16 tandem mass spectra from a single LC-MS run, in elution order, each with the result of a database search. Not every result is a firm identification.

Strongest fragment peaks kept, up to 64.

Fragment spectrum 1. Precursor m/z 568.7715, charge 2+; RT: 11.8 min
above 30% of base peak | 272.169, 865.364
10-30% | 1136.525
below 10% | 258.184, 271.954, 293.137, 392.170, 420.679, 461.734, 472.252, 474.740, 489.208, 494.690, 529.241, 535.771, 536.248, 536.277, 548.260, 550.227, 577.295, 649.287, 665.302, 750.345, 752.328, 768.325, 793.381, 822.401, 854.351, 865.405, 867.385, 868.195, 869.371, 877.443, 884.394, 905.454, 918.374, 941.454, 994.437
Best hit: SEVRYDDPR
Confidence: fair
Interpreted peaks:
y2: 272.169
y5: 665.302
b4: 472.252
b6: 750.345
b7: 865.364
internal RYDD: 550.227

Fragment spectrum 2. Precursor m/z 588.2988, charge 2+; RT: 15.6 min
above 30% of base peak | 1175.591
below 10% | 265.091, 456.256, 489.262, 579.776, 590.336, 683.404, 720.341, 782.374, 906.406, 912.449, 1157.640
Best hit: LRADGSSGWAR
Confidence: good
Monoisotopic mass: 1174.5843 Da
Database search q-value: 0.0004
Interpreted peaks:
y4: 489.262
y7: 720.341
y9: 906.406
b4: 456.256
b9-H2O: 912.449
prec-NH3^2: 579.776
prec: 1175.591

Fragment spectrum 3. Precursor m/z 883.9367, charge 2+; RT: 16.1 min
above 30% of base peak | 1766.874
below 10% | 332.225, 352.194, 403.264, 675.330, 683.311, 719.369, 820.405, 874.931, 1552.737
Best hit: KSTPYAAQMAAEDAGKK
Confidence: tentative
Interpreted peaks:
y3: 332.225
y4: 403.264
b7: 719.369
prec-H2O^2: 874.931
prec: 1766.874

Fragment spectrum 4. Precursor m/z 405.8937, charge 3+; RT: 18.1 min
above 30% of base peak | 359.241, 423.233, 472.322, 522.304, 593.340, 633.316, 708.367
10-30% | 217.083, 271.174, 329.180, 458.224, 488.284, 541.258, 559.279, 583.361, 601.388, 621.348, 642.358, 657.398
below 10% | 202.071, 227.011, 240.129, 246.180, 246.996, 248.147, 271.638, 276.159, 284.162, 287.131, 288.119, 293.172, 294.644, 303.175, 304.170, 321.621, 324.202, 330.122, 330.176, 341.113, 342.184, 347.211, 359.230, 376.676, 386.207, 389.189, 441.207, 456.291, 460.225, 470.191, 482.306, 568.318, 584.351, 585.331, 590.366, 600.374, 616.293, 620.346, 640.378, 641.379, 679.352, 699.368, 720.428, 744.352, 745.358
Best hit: KEAETGQLALR
Confidence: firm
Monoisotopic mass: 1214.6619 Da
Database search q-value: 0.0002
Interpreted peaks:
y3: 359.241
y4: 472.322
y5: 600.374
y6: 657.398
b3: 329.180
b4: 458.224
b5: 559.279
b6: 616.293
b7: 744.352
y2-NH3: 271.174
y5-NH3: 583.361
y6-NH3: 640.378
b5-H2O: 541.258
internal ETG: 288.119

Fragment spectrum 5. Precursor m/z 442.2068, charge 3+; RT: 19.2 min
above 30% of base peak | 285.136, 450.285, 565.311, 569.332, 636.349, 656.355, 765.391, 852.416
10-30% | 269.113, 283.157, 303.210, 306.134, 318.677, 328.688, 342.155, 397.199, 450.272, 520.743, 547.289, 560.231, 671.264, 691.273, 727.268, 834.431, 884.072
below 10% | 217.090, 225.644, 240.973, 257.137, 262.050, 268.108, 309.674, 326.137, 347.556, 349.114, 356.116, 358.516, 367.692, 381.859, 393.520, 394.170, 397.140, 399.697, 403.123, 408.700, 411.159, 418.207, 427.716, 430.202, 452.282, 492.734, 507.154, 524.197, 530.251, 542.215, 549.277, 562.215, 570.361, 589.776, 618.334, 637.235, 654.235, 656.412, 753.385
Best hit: FHGMSEADFKR
Confidence: firm
Monoisotopic mass: 1323.6030 Da
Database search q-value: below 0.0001
Interpreted peaks:
y2: 303.210
y3: 450.285
y3^2: 225.644
y4: 565.311
y4^2: 283.157
y5: 636.349
y5^2: 318.677
y6: 765.391
y7: 852.416
y9^2: 520.743
b2: 285.136
b3: 342.155
b5: 560.231
y4-H2O: 547.289
y5-H2O: 618.334
y5-H2O^2: 309.674
y7-NH3^2: 418.207
b5-H2O: 542.215
b6-H2O: 671.264
a2: 257.137

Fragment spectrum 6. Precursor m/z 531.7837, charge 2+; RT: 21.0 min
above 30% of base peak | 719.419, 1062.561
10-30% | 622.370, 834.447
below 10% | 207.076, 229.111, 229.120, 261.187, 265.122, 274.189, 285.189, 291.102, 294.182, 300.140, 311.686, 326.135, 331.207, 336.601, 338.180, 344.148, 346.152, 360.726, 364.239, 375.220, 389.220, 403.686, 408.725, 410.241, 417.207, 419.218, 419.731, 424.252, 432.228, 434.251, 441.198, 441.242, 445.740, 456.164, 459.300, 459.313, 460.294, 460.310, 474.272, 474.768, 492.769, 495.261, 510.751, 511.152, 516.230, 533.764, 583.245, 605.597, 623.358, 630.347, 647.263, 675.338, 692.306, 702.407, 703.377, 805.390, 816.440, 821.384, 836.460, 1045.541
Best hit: DLDPYKGVR
Confidence: firm
Monoisotopic mass: 1061.5506 Da
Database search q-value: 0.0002
Interpreted peaks:
y2: 274.189
y3: 331.207
y4: 459.300
y5: 622.370
y5^2: 311.686
y6: 719.419
y7: 834.447
y8^2: 474.272
b2: 229.120
b3: 344.148
b4: 441.198
y6-NH3: 702.407
y7-H2O: 816.440
y7-H2O^2: 408.725
b3-H2O: 326.135
prec: 1062.561
internal PYK: 389.220

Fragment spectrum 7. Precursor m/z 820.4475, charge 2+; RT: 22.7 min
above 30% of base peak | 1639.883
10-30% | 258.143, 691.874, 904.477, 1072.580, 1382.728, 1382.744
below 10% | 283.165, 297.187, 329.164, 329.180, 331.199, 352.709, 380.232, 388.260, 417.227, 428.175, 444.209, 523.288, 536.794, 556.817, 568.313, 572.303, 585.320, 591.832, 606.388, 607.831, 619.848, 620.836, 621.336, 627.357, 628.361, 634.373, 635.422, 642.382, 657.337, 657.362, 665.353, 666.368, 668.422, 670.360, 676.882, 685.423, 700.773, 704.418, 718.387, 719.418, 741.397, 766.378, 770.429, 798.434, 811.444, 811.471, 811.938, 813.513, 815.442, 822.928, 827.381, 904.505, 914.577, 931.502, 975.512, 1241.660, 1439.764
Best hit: TVSSSTYTKPSLAVAK
Confidence: good
Monoisotopic mass: 1638.8829 Da
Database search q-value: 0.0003
Interpreted peaks:
y4: 388.260
y7: 685.423
y8: 813.513
y9: 914.577
y13^2: 676.882
y14: 1439.764
b8: 827.381
b5-H2O: 444.209
prec-H2O^2: 811.444
prec-NH3^2: 811.938

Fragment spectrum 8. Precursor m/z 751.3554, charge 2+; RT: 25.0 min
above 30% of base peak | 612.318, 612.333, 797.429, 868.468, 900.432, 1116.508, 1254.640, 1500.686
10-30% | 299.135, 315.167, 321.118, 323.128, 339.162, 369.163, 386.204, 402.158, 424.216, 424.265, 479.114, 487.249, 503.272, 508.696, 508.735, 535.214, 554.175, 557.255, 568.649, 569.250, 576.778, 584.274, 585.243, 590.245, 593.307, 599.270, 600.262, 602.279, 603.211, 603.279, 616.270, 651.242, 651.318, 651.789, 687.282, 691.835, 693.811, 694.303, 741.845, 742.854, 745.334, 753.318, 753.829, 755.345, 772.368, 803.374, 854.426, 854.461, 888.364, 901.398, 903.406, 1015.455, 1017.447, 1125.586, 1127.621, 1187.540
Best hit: TVNATDPDANAWAR
Confidence: good
Monoisotopic mass: 1500.6957 Da
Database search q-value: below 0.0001
Interpreted peaks:
y4: 503.272
y7: 803.374
y8: 900.432
y9: 1015.455
y10: 1116.508
y11: 1187.540
b3: 315.167
b4: 386.204
b5: 487.249
b6: 602.279
y13-H2O^2: 691.835
b6-H2O: 584.274
b6-NH3: 585.243
prec-NH3^2: 742.854
internal NATD: 402.158

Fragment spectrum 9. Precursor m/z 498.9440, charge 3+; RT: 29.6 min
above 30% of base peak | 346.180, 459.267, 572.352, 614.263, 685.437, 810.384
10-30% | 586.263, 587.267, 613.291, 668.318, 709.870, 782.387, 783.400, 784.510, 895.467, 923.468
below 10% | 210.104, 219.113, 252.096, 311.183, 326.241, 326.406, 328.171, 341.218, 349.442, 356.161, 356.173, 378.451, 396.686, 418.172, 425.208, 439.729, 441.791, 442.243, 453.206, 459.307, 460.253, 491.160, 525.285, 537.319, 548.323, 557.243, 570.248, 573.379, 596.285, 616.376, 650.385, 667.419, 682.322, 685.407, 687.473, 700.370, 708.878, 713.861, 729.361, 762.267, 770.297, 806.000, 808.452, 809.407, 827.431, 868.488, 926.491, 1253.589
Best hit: GRDGGGGGPVLLINGR
Confidence: good
Monoisotopic mass: 1493.8063 Da
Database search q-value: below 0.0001
Interpreted peaks:
y3: 346.180
y4: 459.267
y5: 572.352
y6: 685.437
y7: 784.510
b7: 557.243
b8: 614.263
b9^2: 356.161
b10: 810.384
b11: 923.468
y3-H2O: 328.171
y4-NH3: 442.243
b10-H2O^2: 396.686
a10: 782.387
a11: 895.467
internal VLL: 326.241
internal LIN: 341.218

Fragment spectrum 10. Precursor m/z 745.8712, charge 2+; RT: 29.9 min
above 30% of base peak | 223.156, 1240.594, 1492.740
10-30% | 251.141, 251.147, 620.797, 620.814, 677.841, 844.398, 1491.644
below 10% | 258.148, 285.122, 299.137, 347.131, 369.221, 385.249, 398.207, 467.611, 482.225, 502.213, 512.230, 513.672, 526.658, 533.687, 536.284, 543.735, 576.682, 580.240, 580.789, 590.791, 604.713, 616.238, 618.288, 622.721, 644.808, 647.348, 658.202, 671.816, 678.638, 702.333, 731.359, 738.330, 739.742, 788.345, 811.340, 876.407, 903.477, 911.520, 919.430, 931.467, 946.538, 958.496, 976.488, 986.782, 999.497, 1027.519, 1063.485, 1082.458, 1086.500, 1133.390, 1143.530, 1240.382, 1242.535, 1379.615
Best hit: HIPGEIPEWEQR
Confidence: good
Monoisotopic mass: 1489.7314 Da
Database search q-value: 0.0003
Interpreted peaks:
y4: 618.288
y6: 844.398
y8: 1086.500
y9: 1143.530
y10: 1240.594
y10^2: 620.797
b2: 251.147
b6: 647.348
a2: 223.156

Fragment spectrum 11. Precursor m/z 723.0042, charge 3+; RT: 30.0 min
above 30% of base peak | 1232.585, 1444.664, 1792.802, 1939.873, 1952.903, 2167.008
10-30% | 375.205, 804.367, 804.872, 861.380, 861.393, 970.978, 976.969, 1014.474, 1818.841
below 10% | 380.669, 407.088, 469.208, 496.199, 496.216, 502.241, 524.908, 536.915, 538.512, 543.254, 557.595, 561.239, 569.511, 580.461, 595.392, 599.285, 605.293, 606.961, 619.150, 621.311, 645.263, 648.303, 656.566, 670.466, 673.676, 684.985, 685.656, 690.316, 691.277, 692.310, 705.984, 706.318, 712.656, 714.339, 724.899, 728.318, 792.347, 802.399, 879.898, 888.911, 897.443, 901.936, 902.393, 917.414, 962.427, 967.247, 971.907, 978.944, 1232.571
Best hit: NLFANYPDPDKTGESATNGR
Confidence: good
Monoisotopic mass: 2165.9978 Da
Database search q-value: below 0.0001
Interpreted peaks:
y6: 605.293
y12: 1232.585
y14: 1444.664
y15^2: 804.367
y16^2: 861.393
y17: 1792.802
y18: 1939.873
b3: 375.205
y10-NH3^2: 502.241
b5-NH3: 543.254
b6-NH3: 706.318
b8-H2O: 917.414
b9-H2O: 1014.474
prec: 2167.008
internal FANY: 496.216
y15^2+i: 804.872

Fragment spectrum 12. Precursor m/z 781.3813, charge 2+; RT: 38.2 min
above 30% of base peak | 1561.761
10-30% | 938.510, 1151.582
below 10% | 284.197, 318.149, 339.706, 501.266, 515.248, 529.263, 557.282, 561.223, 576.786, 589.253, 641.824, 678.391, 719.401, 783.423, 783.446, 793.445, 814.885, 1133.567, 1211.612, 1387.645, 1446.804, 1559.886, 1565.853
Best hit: [Gln->pyro-Glu]-QIADSGVDDSIFRR
Confidence: good
Monoisotopic mass: 1560.7532 Da
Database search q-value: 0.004
Interpreted peaks:
y5: 678.391
y6: 793.445
y10: 1151.582
b13: 1387.645
y10-H2O: 1133.567
prec: 1561.761

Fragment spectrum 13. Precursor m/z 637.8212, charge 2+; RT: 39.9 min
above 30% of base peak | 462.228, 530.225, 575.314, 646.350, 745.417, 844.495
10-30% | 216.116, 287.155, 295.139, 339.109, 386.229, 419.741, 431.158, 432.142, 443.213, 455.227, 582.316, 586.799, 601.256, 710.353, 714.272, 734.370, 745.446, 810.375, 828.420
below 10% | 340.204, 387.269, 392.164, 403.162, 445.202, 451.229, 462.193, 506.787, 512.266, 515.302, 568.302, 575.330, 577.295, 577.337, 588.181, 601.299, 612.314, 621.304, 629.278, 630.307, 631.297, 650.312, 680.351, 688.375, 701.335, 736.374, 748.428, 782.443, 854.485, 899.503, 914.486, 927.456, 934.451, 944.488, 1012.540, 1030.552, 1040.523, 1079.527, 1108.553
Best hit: DEWVVAIGETR
Confidence: firm
Monoisotopic mass: 1273.6303 Da
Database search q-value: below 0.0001
Interpreted peaks:
y4: 462.228
y5: 575.314
y6: 646.350
y7: 745.417
y8: 844.495
y9: 1030.552
b3: 431.158
b4: 530.225
y4-NH3: 445.202
y9-H2O: 1012.540
y9-H2O^2: 506.787
a3: 403.162

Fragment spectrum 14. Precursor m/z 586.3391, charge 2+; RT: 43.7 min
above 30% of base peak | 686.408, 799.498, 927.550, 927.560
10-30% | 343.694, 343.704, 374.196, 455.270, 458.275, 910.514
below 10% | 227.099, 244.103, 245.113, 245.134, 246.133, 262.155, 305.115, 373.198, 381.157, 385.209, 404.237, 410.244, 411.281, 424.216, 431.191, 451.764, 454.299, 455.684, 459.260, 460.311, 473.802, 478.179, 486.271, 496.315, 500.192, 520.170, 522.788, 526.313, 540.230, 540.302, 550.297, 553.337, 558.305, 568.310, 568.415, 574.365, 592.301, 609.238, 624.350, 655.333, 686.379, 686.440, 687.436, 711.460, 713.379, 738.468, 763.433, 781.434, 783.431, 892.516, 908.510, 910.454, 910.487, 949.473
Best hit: MLQIPEVLTK
Confidence: good
Monoisotopic mass: 1170.6682 Da
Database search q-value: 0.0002
Interpreted peaks:
y4: 460.311
y6: 686.408
y6^2: 343.704
y7: 799.498
y8: 927.550
b2: 245.134
b3: 373.198
b4: 486.271
y8-NH3: 910.514
y8-H2O^2: 455.270
internal PEVLT: 540.302

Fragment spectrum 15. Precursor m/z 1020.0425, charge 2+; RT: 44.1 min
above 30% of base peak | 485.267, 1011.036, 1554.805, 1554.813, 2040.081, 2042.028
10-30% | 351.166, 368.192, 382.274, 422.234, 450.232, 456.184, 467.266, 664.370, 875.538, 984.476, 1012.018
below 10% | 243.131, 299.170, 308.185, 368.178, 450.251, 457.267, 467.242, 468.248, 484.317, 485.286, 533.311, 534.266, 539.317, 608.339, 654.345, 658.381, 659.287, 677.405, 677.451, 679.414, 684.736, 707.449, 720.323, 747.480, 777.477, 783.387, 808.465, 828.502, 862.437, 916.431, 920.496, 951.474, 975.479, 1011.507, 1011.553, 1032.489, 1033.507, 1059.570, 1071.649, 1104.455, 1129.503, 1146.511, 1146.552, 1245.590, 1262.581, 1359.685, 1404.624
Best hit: QAVSVPVLVNGDIVDGETAR
Confidence: good
Monoisotopic mass: 2038.0695 Da
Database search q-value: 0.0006
Interpreted peaks:
y9: 975.479
y10: 1032.489
y11: 1146.552
y12: 1245.590
y15: 1554.813
y18^2: 920.496
b3: 299.170
b5: 485.267
y11-NH3: 1129.503
y17-NH3^2: 862.437
b4-H2O: 368.192
b5-H2O: 467.266
b5-NH3: 468.248
b7-NH3: 664.370
b9-H2O: 875.538
prec-H2O^2: 1011.036

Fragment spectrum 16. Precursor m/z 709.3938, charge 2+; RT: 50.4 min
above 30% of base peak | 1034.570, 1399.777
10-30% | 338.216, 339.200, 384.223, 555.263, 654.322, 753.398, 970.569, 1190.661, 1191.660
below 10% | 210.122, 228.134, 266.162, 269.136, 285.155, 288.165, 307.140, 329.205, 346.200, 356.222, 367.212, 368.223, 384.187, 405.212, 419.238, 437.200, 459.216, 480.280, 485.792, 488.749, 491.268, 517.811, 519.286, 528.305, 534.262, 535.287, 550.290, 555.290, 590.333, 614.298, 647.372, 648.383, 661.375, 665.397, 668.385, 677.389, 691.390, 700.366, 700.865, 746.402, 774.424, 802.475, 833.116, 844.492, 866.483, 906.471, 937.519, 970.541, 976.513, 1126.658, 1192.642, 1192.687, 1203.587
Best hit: QVGVPALVVFM[Oxidation]NK
Confidence: firm
Monoisotopic mass: 1416.7799 Da
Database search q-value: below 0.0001
Interpreted peaks:
y4: 555.263
y5: 654.322
y6: 753.398
y7: 866.483
y8: 937.519
y9: 1034.570
y11: 1190.661
b2: 228.134
b3: 285.155
b4: 384.223
b7: 665.397
y5-CH4SO: 590.333
y9-CH4SO: 970.569
y11-CH4SO: 1126.658
b2-H2O: 210.122
b6-NH3: 535.287
y11+i: 1191.660

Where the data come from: Sample species: Caulobacter vibrioides NA1000. Recorded for this sample: strain: NA1000; medium: PYE. The protease here was trypsin. Spectra from timsTOF Pro.